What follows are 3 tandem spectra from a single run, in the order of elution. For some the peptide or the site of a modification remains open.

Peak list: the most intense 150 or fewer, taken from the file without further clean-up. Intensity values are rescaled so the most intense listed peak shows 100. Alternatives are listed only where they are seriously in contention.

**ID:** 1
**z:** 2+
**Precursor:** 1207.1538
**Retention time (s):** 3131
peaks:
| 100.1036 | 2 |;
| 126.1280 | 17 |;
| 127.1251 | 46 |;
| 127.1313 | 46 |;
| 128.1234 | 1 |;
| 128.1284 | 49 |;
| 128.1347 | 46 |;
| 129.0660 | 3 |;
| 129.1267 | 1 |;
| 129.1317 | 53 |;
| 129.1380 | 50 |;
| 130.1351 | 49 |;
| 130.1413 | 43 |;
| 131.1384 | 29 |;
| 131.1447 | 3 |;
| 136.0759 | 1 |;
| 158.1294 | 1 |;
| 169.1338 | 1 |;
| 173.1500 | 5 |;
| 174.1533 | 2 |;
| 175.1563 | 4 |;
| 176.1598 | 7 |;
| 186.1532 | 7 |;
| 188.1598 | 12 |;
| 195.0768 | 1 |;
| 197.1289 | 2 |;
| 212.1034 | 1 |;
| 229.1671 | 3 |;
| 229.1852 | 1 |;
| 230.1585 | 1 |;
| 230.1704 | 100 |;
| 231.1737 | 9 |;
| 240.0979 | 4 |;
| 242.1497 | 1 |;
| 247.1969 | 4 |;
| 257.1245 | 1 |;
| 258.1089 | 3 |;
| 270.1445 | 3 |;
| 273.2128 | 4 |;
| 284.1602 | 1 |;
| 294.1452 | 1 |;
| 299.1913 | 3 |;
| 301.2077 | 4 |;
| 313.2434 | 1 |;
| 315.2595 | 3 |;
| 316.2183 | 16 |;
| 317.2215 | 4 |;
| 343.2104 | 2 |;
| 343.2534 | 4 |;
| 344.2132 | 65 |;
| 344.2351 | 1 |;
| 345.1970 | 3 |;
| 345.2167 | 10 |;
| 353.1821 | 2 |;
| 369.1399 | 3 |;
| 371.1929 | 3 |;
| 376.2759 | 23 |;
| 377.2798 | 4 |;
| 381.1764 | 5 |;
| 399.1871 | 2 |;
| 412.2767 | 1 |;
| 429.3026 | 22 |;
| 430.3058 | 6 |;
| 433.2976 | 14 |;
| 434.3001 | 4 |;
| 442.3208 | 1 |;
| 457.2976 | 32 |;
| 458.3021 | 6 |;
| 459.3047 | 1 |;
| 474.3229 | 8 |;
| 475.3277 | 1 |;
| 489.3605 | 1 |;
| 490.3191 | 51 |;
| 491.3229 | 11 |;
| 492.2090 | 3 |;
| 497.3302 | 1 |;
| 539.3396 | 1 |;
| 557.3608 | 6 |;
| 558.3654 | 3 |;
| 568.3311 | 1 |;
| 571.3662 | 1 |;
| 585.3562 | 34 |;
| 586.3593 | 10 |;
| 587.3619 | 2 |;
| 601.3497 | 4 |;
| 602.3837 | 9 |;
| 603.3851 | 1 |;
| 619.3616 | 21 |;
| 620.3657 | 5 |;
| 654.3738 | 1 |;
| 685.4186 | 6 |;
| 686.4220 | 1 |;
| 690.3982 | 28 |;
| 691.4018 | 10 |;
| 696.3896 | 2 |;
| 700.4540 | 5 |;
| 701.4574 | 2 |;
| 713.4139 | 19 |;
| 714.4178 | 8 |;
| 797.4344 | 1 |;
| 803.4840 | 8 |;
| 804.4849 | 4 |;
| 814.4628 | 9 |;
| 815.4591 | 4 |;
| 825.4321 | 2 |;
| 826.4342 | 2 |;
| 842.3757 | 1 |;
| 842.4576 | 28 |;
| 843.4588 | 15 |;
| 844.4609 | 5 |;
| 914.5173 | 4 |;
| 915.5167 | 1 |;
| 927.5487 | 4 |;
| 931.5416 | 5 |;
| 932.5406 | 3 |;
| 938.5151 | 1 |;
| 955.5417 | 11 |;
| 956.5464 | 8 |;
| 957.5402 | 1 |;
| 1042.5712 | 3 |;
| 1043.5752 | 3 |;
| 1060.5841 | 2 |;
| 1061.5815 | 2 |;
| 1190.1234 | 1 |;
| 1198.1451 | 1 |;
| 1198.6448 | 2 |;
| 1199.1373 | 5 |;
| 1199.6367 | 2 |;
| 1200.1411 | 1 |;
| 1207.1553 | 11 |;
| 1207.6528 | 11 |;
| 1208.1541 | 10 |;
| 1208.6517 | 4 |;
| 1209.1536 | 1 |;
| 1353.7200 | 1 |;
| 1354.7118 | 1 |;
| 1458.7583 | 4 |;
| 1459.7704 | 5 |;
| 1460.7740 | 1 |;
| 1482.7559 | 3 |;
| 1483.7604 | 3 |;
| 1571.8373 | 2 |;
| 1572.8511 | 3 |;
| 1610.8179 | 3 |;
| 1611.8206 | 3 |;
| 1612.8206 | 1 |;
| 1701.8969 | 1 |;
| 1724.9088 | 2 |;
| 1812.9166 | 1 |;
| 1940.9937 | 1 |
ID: (tmt)-NLQQEISD(-h2o)LTEQIAEGGK(tmt)
Assignment confidence: 0.75
Runners-up: (tmt)-NLQQEISDLT(-h2o)EQIAEGGK(tmt), 0.10
Positional isomers that this scan does not fully resolve.
Annotated peaks for the first candidate:
- 126.1280: reporter
- 127.1251: reporter
- 127.1313: reporter
- 128.1234: reporter
- 128.1284: reporter
- 128.1347: reporter
- 129.1267: reporter
- 129.1317: reporter
- 129.1380: reporter
- 130.1351: reporter
- 130.1413: reporter
- 131.1384: reporter
- 131.1447: reporter
- 230.1704: tag ion
- 231.1737: tag ion isotope
- 240.0979: int. QE-H2O
- 242.1497: int. LQ
- 257.1245: int. QQ
- 258.1089: int. QE
- 316.2183: a1
- 317.2215: a1 isotope
- 344.2132: b1
- 345.2167: b1 isotope
- 353.1821: int. QEI-H2O
- 371.1929: int. QEI
- 376.2759: y1
- 377.2798: y1 isotope
- 399.1871: int. SD(-h2o)LT
- 429.3026: a2
- 430.3058: a2 isotope
- 433.2976: y2
- 434.3001: y2 isotope
- 457.2976: b2
- 458.3021: b2 isotope
- 459.3047: b2 2nd isotope
- 490.3191: y3
- 491.3229: y3 isotope
- 557.3608: a3
- 558.3654: a3 isotope
- 568.3311: b3-NH3
- 585.3562: b3
- 586.3593: b3 isotope
- 587.3619: b3 2nd isotope
- 601.3497: y4-H2O
- 619.3616: y4
- 620.3657: y4 isotope
- 685.4186: a4
- 686.4220: a4 isotope
- 690.3982: y5
- 691.4018: y5 isotope
- 696.3896: b4-NH3
- 713.4139: b4
- 714.4178: b4 isotope
- 803.4840: y6
- 804.4849: y6 isotope
- 814.4628: a5
- 815.4591: a5 isotope
- 825.4321: b5-NH3
- 826.4342: b5-NH3 isotope
- 842.4576: b5
- 843.4588: b5 isotope
- 844.4609: b5 2nd isotope
- 914.5173: y7-NH3
- 915.5167: y7-NH3 isotope
- 927.5487: a6
- 931.5416: y7
- 932.5406: y7 isotope
- 938.5151: b6-NH3
- 955.5417: b6
- 956.5464: b6 isotope
- 1042.5712: b7
- 1043.5752: b7 isotope
- 1060.5841: y8
- 1061.5815: y8 isotope
- 1198.1451: parent-H2O++
- 1198.6448: parent-NH3++
- 1199.1373: parent-NH3++ isotope
- 1199.6367: parent-NH3++ 2nd isotope
- 1200.1411: parent-NH3++ 3rd isotope
- 1207.1553: parent++
- 1207.6528: parent++ isotope
- 1208.1541: parent++ 2nd isotope
- 1208.6517: parent++ 3rd isotope
- 1353.7200: b10
- 1354.7118: y11-NH3
- 1458.7583: y12
- 1459.7704: y12 isotope
- 1460.7740: y12 2nd isotope
- 1482.7559: b11
- 1483.7604: b11 isotope
- 1571.8373: y13
- 1572.8511: y13 isotope
- 1610.8179: b12
- 1611.8206: b12 isotope
- 1612.8206: b12 2nd isotope

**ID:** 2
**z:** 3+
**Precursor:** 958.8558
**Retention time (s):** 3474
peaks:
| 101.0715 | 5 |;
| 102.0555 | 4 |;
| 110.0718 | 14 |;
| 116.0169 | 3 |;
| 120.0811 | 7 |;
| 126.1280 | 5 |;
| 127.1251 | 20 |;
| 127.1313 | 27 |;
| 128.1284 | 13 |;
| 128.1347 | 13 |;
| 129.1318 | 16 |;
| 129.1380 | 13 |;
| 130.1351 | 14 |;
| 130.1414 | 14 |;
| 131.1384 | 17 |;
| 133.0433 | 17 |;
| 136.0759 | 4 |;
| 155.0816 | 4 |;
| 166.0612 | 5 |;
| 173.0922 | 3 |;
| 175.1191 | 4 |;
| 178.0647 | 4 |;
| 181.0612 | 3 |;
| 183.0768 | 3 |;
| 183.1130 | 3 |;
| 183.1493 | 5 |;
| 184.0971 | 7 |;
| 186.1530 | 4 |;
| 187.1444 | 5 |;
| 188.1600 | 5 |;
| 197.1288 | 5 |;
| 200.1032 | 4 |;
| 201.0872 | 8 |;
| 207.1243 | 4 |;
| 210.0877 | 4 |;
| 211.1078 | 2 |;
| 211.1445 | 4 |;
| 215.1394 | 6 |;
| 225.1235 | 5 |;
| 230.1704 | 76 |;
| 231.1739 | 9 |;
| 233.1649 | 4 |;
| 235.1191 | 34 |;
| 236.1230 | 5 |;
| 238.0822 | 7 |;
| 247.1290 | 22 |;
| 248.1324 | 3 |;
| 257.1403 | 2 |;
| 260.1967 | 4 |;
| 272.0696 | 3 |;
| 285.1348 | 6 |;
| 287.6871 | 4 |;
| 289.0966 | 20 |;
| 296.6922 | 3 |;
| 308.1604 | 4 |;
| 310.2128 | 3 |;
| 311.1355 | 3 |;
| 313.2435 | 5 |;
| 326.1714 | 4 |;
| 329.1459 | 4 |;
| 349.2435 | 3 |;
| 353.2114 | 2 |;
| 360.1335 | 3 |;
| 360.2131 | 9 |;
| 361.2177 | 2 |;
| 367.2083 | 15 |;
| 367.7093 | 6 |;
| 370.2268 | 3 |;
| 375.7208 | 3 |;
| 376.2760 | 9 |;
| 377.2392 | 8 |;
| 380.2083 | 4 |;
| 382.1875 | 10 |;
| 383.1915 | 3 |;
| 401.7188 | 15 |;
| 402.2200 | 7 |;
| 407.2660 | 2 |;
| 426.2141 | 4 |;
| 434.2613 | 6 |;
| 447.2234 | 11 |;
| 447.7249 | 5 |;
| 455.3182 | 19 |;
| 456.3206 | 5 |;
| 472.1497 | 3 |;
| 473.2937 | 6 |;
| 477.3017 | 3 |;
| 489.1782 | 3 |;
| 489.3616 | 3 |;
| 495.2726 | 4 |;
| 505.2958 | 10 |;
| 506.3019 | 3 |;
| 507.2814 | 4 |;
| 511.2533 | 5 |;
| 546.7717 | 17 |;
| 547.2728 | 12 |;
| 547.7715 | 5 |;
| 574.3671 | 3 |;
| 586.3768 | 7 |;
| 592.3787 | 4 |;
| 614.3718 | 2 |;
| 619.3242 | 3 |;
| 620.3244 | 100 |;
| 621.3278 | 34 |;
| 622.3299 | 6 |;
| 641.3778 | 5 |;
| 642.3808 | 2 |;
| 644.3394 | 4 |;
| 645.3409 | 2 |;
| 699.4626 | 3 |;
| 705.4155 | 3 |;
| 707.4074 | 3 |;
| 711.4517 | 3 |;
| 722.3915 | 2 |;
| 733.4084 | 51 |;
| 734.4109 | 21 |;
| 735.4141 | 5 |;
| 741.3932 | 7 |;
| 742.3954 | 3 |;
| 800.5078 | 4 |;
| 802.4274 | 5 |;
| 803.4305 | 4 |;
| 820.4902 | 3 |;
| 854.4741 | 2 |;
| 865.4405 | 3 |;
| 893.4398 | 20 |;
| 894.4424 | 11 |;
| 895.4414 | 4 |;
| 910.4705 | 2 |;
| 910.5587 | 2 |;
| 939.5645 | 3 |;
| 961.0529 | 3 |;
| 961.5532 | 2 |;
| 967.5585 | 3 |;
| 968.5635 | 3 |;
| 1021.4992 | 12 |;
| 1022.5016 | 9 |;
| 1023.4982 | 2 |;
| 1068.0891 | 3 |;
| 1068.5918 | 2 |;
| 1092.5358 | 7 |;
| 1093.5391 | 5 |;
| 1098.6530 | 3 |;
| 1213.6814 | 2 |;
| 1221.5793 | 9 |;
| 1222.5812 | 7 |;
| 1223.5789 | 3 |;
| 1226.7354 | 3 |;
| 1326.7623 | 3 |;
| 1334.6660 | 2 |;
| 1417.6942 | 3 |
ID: (tmt)-FGADIC(cam)QAELTIIDK(succ)PHFIK(tmt)
Assignment confidence: 0.75
Runners-up: nothing close
Annotated peaks:
- 101.0715: Imm-Q
- 102.0555: Imm-E
- 110.0718: Imm-H
- 120.0811: Imm-F
- 126.1280: reporter
- 127.1251: reporter
- 127.1313: reporter
- 128.1284: reporter
- 128.1347: reporter
- 129.1318: reporter
- 129.1380: reporter
- 130.1351: reporter
- 130.1414: reporter
- 131.1384: reporter
- 133.0433: Imm-C(cam)
- 230.1704: tag ion
- 231.1739: tag ion isotope
- 311.1355: int. QAE-H2O
- 329.1459: int. QAE
- 349.2435: a1
- 360.1335: int. C(cam)QA
- 376.2760: y1
- 377.2392: b1
- 382.1875: int. PHF
- 383.1915: int. PHF isotope
- 434.2613: b2
- 477.3017: a3
- 489.1782: int. C(cam)QAE
- 489.3616: y2
- 495.2726: int. PHFI
- 505.2958: b3
- 506.3019: b3 isotope
- 620.3244: b4
- 621.3278: b4 isotope
- 622.3299: b4 2nd isotope
- 705.4155: a5
- 733.4084: b5
- 734.4109: b5 isotope
- 735.4141: b5 2nd isotope
- 865.4405: a6
- 893.4398: b6
- 894.4424: b6 isotope
- 895.4414: b6 2nd isotope
- 1021.4992: b7
- 1022.5016: b7 isotope
- 1023.4982: b7 2nd isotope
- 1092.5358: b8
- 1093.5391: b8 isotope
- 1098.6530: y6
- 1213.6814: y7
- 1221.5793: b9
- 1222.5812: b9 isotope
- 1223.5789: b9 2nd isotope
- 1326.7623: y8
- 1334.6660: b10
- 1417.6942: b11-H2O

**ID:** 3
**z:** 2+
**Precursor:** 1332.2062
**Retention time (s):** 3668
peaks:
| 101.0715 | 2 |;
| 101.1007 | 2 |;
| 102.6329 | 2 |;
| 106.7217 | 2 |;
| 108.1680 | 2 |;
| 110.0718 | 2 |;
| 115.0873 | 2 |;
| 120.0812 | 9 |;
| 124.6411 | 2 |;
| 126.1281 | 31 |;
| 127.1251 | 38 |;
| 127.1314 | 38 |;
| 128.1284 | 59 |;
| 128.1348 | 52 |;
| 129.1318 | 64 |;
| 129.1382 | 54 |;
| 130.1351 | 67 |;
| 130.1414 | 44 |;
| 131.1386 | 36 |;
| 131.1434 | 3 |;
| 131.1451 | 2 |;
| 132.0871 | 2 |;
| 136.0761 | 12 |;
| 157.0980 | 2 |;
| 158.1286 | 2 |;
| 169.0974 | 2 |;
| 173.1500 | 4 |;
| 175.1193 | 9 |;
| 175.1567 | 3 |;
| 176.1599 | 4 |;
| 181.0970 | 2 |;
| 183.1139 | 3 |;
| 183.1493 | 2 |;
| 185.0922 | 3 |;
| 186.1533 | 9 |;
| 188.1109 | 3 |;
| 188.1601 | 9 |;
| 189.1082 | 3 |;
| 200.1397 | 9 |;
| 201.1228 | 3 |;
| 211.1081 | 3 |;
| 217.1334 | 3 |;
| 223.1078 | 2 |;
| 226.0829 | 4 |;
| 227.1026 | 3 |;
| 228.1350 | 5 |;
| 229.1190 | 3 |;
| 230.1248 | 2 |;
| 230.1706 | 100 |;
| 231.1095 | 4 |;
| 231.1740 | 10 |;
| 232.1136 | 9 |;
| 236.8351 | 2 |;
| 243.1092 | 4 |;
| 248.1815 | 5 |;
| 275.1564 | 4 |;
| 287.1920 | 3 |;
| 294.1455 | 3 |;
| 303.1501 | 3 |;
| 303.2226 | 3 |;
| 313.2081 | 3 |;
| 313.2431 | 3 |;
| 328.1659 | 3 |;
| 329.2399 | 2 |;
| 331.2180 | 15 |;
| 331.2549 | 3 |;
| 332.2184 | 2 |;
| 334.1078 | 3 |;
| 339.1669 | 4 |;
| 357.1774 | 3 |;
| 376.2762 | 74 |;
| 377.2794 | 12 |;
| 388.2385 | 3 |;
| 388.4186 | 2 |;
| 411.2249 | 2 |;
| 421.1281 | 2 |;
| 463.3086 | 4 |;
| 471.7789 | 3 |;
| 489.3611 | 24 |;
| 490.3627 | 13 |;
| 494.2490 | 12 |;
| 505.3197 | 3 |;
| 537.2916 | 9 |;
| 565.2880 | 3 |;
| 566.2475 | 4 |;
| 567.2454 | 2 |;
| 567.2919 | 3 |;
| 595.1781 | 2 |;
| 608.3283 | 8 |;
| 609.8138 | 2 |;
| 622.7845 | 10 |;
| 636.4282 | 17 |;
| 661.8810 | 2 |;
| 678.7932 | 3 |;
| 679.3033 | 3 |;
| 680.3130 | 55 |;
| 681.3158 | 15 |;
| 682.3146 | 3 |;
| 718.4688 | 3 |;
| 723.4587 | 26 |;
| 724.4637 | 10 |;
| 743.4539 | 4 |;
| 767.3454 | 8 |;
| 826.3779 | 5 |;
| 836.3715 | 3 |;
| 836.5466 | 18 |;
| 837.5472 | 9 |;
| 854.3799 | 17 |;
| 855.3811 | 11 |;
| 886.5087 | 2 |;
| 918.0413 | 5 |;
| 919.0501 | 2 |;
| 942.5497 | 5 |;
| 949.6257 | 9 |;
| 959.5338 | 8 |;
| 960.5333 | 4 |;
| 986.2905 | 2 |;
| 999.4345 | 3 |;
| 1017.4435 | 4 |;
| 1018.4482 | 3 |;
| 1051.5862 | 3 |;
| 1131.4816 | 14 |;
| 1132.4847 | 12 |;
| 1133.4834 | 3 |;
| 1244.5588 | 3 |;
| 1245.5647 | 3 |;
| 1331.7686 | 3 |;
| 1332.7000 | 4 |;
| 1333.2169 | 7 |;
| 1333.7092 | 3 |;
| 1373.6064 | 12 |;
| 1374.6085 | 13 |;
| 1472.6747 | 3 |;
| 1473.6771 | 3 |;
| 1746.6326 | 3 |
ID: (tmt)-TM(diox)ADSSYNLEVQNILSFLK(tmt)
Assignment confidence: 0.90
Runners-up: nothing close
Modifications: a TMT 6/10/11-plex tag on the N-terminus, dioxidation on M2 and a TMT 6/10/11-plex tag on K19 | Backbone bonds with an ion: 17 of 18 | Stretches of unproven order: Q12-N13
Annotated peaks:
- 101.0715: Imm-Q
- 120.0812: Imm-F
- 126.1281: reporter
- 127.1251: reporter
- 127.1314: reporter
- 128.1284: reporter
- 128.1348: reporter
- 129.1318: reporter
- 129.1382: reporter
- 130.1351: reporter
- 130.1414: reporter
- 131.1386: reporter
- 131.1434: reporter
- 131.1451: reporter
- 136.0761: Imm-Y
- 183.1139: int. LS-H2O
- 200.1397: int. NL-CO
- 201.1228: int. LS
- 211.1081: int. EV-H2O
- 228.1350: int. NL
- 229.1190: int. EV
- 230.1706: tag ion
- 231.1740: tag ion isotope
- 243.1092: int. QN
- 303.2226: a1
- 331.2180: b1
- 332.2184: b1 isotope
- 339.1669: int. NLE-H2O
- 357.1774: int. NLE
- 376.2762: y1
- 377.2794: y1 isotope
- 489.3611: y2
- 490.3627: y2 isotope
- 494.2490: b2
- 537.2916: a3
- 565.2880: b3
- 636.4282: y3
- 680.3130: b4
- 681.3158: b4 isotope
- 682.3146: b4 2nd isotope
- 723.4587: y4
- 724.4637: y4 isotope
- 767.3454: b5
- 826.3779: a6
- 836.3715: b6-H2O
- 836.5466: y5
- 837.5472: y5 isotope
- 854.3799: b6
- 855.3811: b6 isotope
- 949.6257: y6
- 999.4345: b7-H2O
- 1017.4435: b7
- 1018.4482: b7 isotope
- 1131.4816: b8
- 1132.4847: b8 isotope
- 1133.4834: b8 2nd isotope
- 1244.5588: b9
- 1245.5647: b9 isotope
- 1373.6064: b10
- 1374.6085: b10 isotope
- 1472.6747: b11
- 1473.6771: b11 isotope

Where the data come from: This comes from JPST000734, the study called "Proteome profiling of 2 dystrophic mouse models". Species of origin: Mus musculus. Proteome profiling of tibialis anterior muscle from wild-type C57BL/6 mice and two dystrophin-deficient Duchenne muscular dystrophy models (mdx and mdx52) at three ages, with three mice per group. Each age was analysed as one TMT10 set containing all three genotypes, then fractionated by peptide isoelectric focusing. Conditions of this sample: strain: C57BL/6 background; material: tibialis anterior muscle; health: mixed: healthy and Duchenne muscular dystrophy models; time: 16 weeks of age; multiplexed genotypes: wild type, mdx, mdx52 (3 mice each); fraction: IEF fraction 35. Protease used: trypsin. Recorded with HCD fragmentation (instrument: Q Exactive).